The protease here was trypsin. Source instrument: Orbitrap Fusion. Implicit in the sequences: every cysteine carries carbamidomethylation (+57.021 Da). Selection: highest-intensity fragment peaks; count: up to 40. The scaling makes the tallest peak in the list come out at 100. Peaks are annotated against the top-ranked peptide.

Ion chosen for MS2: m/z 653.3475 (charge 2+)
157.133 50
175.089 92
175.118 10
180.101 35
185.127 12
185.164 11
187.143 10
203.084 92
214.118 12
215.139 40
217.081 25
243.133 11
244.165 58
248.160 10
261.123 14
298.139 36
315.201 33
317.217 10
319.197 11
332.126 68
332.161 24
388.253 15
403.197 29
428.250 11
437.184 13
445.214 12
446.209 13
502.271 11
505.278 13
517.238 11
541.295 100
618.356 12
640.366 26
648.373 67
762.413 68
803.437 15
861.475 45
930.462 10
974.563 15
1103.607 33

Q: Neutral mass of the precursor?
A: 1304.680 Da, the result of (m/z minus 1.00728) times 2.

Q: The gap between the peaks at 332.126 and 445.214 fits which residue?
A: The distance between the peaks is 113.088, which fits the residue mass of leucine or isoleucine (L/I), 113.084.

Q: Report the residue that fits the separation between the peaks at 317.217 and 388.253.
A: It works out to 71.036, which fits alanine (A) (residue mass 71.037).

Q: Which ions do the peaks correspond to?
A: y3 at 317.217 | y4 at 388.253 | y6 at 648.373 | y7 at 762.413 | y8 at 861.475 | y9 at 974.563 | y10 at 1103.607 | b2 at 203.084 | b3 at 332.126 | b4 at 445.214 | a2 at 175.089 | int VN at 214.118 | int EL-CO at 215.139 | int EL at 243.133 | int PY at 261.123 | int PYA at 332.161 | int PYAA at 403.197

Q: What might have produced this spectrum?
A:
#1 AMELVNPYAAVK | 99%